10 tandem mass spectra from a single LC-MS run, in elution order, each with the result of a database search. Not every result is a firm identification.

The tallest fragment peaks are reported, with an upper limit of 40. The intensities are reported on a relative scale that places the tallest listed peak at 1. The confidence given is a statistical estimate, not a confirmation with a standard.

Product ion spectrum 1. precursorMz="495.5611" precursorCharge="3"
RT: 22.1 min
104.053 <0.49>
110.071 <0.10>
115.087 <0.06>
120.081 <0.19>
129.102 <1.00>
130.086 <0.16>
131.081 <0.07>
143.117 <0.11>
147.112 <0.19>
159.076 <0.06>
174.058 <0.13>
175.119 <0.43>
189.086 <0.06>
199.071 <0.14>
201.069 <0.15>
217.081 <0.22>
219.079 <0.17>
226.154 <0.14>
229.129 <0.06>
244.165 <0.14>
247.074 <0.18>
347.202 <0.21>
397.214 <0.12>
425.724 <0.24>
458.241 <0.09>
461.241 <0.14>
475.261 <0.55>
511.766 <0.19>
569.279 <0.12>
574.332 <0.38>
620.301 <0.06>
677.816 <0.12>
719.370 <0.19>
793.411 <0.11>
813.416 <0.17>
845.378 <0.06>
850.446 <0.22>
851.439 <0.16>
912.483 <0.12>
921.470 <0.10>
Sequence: MDTDTAGPYSK[+14.0157]ER (prob. 0.50) or MDTDTAGPYSKE[+14.0157]R (prob. 0.35)
Same sequence; the site is what is uncertain.
Neutral mass: 1483.661 Da
Peak identities (top candidate):
| m/z | ion |
|---|---|
| 104.053 | imm M |
| 175.119 | y1+ |
| 219.079 | a2+ |
| 247.074 | b2+ |
| 397.214 | y6++ |
| 425.724 | y7++ |
| 461.241 | y8++ |
| 511.766 | y9++ |
| 569.279 | y10++ |
| 793.411 | y6+ |
| 850.446 | y7+ |
| 921.470 | y8+ |

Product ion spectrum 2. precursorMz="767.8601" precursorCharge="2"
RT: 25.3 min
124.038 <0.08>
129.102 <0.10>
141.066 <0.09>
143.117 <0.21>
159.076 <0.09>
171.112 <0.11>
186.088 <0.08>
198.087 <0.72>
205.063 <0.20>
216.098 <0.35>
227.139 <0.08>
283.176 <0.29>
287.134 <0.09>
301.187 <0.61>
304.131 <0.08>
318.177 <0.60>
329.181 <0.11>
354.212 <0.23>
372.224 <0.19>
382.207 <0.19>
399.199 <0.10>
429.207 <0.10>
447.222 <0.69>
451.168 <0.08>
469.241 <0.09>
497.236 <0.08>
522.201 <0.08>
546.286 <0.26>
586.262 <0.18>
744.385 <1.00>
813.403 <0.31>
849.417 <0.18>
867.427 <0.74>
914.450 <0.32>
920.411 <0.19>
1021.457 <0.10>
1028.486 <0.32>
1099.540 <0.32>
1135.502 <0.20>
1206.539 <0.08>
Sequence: GTGLANTC[+57.0215]P[+15.9949]TVEGGGK (prob. 0.65)
Neutral mass: 1533.706 Da
Peak identities:
| m/z | ion |
|---|---|
| 129.102 | y1-H2O+ |
| 141.066 | b2-H2O+ |
| 159.076 | b2+ |
| 198.087 | b3-H2O+ |
| 216.098 | b3+ |
| 287.134 | int. ANT |
| 301.187 | a4+ |
| 318.177 | y4+ |
| 329.181 | b4+ |
| 382.207 | b5-H2O+ |
| 429.207 | y5-H2O+ |
| 447.222 | y5+ |
| 497.236 | b6-NH3+ |
| 546.286 | y6+ |
| 920.411 | y9+ |
| 1021.457 | y10+ |
| 1135.502 | y11+ |
| 1206.539 | y12+ |

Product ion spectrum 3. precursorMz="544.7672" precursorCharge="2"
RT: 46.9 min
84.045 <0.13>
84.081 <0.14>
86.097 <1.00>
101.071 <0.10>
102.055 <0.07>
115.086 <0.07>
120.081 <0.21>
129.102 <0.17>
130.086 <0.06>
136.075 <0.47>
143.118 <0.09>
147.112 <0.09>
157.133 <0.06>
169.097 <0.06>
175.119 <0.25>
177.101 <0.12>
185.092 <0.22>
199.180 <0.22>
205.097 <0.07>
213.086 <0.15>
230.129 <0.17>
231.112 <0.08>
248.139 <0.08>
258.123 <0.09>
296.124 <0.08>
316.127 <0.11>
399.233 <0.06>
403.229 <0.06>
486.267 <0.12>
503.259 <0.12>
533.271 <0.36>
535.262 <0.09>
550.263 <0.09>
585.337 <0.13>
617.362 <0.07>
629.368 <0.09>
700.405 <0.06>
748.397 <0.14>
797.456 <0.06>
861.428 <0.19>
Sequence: DPTEIPW[+31.9898]AK (prob. 0.40)
Neutral mass: 1087.520 Da
Peak identities:
| m/z | ion |
|---|---|
| 84.045 | imm E-H2O |
| 84.081 | imm K-NH3 |
| 86.097 | imm L/I |
| 102.055 | imm E |
| 129.102 | y1-H2O+ |
| 130.086 | y1-NH3+ |
| 147.112 | y1+ |
| 185.092 | a2+ |
| 213.086 | b2+ |
| 296.124 | b3-H2O+ |
| 533.271 | y4+ |

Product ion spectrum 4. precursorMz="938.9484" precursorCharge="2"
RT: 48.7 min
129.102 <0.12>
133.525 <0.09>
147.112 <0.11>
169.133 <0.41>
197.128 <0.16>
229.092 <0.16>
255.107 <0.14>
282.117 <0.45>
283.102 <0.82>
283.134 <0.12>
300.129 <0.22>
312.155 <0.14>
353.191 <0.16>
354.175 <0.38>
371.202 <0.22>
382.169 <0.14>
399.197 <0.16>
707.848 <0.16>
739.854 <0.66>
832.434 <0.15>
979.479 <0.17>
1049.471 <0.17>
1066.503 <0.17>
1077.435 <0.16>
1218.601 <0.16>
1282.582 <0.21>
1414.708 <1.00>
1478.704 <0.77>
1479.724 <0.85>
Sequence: ANGGVPVDTSM[+15.9949]TAEQ[+0.9840]LAAK (prob. 0.80)
Neutral mass: 1875.882 Da
Peak identities:
| m/z | ion |
|---|---|
| 129.102 | y1-H2O+ |
| 147.112 | y1+ |
| 169.133 | int. VP-CO |
| 197.128 | int. VP |
| 229.092 | int. NGG |
| 282.117 | b4-H2O+ |
| 283.102 | b4-NH3+ |
| 300.129 | b4+ |
| 312.155 | int. PVD |
| 371.202 | a5+ |
| 382.169 | b5-NH3+ |
| 399.197 | b5+ |
| 739.854 | y14++ |
| 832.434 | y8+ |
| 979.479 | y9+ |
| 1049.471 | y10-NH3+ |
| 1066.503 | y10+ |
| 1282.582 | y12+ |
| 1414.708 | y14-CH4SO+ |
| 1478.704 | y14+ |

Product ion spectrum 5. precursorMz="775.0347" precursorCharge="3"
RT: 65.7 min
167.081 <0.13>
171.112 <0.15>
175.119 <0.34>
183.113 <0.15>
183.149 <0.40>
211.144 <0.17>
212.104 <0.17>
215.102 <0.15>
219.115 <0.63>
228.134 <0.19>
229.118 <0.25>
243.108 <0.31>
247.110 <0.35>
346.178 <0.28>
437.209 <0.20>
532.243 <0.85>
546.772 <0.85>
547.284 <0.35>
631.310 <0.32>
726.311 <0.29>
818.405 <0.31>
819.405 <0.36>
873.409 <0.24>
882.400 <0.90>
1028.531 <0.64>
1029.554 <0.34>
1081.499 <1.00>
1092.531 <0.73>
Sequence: M[+15.9949]VVDAVNQVDGSPLGVDM[+31.9898]IGMK (prob. 0.30) or M[+15.9949]VVDAVNQVDGSPLGVDMIGM[+31.9898]K (prob. 0.10)
Same sequence; the site is what is uncertain.
Neutral mass: 2322.082 Da
Peak identities (top candidate):
| m/z | ion |
|---|---|
| 171.112 | int. AV |
| 183.113 | b2-CH4SO+ |
| 183.149 | int. PL-CO |
| 211.144 | int. PL |
| 215.102 | int. VD |
| 219.115 | a2+ |
| 228.134 | int. QV |
| 243.108 | int. NQ |
| 247.110 | b2+ |
| 346.178 | b3+ |
| 532.243 | b5+ |
| 546.772 | y10++ |
| 631.310 | b6+ |
| 726.311 | y6+ |
| 873.409 | b8+ |
| 882.400 | y8+ |
| 1092.531 | y10+ |

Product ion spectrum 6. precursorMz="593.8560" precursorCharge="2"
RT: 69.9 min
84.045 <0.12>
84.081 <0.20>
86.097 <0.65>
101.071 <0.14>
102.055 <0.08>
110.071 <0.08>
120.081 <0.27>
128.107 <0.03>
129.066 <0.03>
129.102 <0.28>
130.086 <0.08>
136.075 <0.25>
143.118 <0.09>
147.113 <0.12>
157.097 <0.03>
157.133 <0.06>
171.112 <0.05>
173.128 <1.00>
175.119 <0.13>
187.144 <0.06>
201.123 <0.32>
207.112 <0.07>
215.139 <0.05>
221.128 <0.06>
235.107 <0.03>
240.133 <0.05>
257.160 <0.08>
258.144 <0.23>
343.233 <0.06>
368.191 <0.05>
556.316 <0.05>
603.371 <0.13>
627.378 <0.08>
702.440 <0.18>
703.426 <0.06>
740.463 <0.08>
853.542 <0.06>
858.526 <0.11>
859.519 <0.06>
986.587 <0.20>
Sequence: TVGAGVVSK[+28.0313]ILD (prob. 0.35)
Neutral mass: 1185.697 Da
Peak identities:
| m/z | ion |
|---|---|
| 86.097 | imm L/I |
| 101.071 | int. GA-CO |
| 129.066 | int. GA |
| 129.102 | int. VG-CO |
| 157.097 | int. VG |
| 173.128 | a2+ |
| 201.123 | b2+ |
| 240.133 | b3-H2O+ |
| 258.144 | b3+ |
| 343.233 | int. VSK[+28.0313] |
| 368.191 | b5-H2O+ |
| 603.371 | y5+ |
| 702.440 | y6+ |
| 858.526 | y8+ |
| 986.587 | y10+ |

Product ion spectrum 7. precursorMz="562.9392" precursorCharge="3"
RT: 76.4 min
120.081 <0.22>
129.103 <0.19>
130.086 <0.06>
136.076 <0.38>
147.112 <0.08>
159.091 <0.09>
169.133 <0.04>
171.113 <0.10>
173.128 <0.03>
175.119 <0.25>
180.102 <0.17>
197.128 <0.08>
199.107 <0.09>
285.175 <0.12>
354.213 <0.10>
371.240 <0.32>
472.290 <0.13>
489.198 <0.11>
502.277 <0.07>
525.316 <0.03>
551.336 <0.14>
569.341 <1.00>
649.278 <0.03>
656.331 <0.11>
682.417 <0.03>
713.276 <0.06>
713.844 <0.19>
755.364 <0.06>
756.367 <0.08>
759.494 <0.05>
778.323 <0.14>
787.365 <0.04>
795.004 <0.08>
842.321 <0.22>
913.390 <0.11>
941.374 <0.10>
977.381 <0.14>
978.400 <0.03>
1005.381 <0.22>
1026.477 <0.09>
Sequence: LM[+15.9949]DSIDEYIPTPVR, carrying a sodium ion in place of a proton (+21.982 Da) at an undetermined site (prob. 0.90)
Neutral mass: 1685.796 Da
Peak identities:
| m/z | ion |
|---|---|
| 136.076 | imm Y |
| 171.113 | int. PT-CO |
| 175.119 | y1+ |
| 197.128 | b2-CH4SO+ |
| 199.107 | int. PT |
| 285.175 | y5++ |
| 354.213 | y3-NH3+ |
| 371.240 | y3+ |
| 472.290 | y4+ |
| 569.341 | y5+ |
| 656.331 | y11++ |
| 682.417 | y6+ |
| 713.844 | y12++ |
| 755.364 | y13-CH4SO++ |
| 778.323 | b7-CH4SO+ |
| 787.365 | y13++ |
| 842.321 | b7+ |
| 1005.381 | b8+ |

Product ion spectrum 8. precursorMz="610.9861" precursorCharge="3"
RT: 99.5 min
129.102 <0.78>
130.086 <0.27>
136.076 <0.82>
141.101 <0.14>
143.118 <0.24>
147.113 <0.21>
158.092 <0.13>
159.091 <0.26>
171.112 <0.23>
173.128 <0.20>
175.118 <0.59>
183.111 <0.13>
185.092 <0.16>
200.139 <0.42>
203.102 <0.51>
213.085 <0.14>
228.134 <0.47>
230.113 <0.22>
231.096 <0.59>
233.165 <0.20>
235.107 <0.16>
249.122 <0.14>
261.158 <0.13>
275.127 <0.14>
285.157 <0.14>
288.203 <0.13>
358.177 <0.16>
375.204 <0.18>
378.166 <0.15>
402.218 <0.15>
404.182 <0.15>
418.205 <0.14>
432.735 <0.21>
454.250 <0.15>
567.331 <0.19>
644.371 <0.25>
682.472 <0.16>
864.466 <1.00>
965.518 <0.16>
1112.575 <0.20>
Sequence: TEFLN[+0.9840]IFTPAELAAHR (prob. 0.75) or TEFLNIFTPAELAAHR via the M+1 peak (prob. 0.10)
Either deamidation, or the instrument picked a heavier isotope.
Neutral mass: 1829.936 Da
Peak identities (top candidate):
| m/z | ion |
|---|---|
| 158.092 | y1-NH3+ |
| 175.118 | y1+ |
| 203.102 | a2+ |
| 213.085 | b2-H2O+ |
| 231.096 | b2+ |
| 375.204 | y7-H2O++ |
| 378.166 | b3+ |
| 432.735 | y8++ |
| 454.250 | y4+ |
| 567.331 | y5+ |
| 864.466 | y8+ |
| 965.518 | y9+ |
| 1112.575 | y10+ |

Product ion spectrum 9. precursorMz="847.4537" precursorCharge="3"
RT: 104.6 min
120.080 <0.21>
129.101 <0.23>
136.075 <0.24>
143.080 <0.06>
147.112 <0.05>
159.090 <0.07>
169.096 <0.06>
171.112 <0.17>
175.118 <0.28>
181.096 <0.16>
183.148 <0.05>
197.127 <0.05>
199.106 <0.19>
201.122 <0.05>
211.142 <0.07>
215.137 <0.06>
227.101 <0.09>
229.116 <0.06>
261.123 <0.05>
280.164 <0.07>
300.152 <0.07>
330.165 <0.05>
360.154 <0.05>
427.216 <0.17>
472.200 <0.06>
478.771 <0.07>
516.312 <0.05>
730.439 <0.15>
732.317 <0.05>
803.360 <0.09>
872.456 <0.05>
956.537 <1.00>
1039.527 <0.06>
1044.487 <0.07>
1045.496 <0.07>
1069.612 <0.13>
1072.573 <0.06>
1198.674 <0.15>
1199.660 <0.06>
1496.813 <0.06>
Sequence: AAEEAM[+15.9949]LAQLPTVELPETLLVER via the M+1 peak (prob. 0.99)
Neutral mass: 2539.339 Da (M+1 peak)
Peak identities:
| m/z | ion |
|---|---|
| 143.080 | b2+ |
| 171.112 | int. PT-CO |
| 175.118 | y1+ |
| 181.096 | int. PT-H2O |
| 183.148 | int. LP-CO |
| 197.127 | int. TL-H2O |
| 199.106 | int. PT |
| 201.122 | int. TV |
| 211.142 | int. LP |
| 215.137 | int. TL |
| 227.101 | int. PE |
| 229.116 | int. VE |
| 261.123 | int. M[+15.9949]L |
| 330.165 | int. TVE |
| 427.216 | int. PTVE |
| 472.200 | b5+ |
| 478.771 | y8++ |
| 516.312 | y4+ |
| 730.439 | y6+ |
| 732.317 | b7+ |
| 803.360 | b8+ |
| 956.537 | y8+ |
| 1044.487 | b10+ |
| 1045.496 | b10+ isotope |
| 1069.612 | y9+ |
| 1198.674 | y10+ |

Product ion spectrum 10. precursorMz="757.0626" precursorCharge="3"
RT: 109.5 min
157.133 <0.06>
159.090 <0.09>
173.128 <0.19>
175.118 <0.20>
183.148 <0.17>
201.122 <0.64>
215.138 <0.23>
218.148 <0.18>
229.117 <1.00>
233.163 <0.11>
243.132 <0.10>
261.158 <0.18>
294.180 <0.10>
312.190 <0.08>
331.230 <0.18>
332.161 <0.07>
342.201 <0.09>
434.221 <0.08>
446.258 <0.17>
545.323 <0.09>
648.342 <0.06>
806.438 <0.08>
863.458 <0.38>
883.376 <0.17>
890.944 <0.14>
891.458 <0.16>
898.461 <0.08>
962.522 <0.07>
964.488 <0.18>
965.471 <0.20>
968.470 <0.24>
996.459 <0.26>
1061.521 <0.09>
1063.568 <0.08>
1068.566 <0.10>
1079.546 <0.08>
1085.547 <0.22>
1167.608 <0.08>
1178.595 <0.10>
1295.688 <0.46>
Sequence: VELFEDQLPITVGNFVDLAK plus a sodium ion in place of a proton (+21.982 Da), site not determined (prob. 0.90)
Neutral mass: 2268.166 Da
Peak identities:
| m/z | ion |
|---|---|
| 201.122 | a2+ |
| 215.138 | int. IT |
| 218.148 | y2+ |
| 229.117 | b2+ |
| 233.163 | int. LF-CO |
| 243.132 | int. EL |
| 261.158 | int. LF |
| 294.180 | int. PIT-H2O |
| 312.190 | int. PIT |
| 331.230 | y3+ |
| 342.201 | b3+ |
| 446.258 | y4+ |
| 545.323 | y5+ |
| 806.438 | y7+ |
| 863.458 | y8+ |
| 883.376 | b7+ |
| 890.944 | y16++ |
| 962.522 | y9+ |
| 964.488 | y17++ |
| 996.459 | b8+ |
| 1063.568 | y10+ |
| 1085.547 | y19++ |

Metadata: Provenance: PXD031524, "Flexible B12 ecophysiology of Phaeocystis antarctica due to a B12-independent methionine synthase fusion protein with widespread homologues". The sample comes from Phaeocystis antarctica. Proteolysis: trypsin. Which instrument? Q Exactive.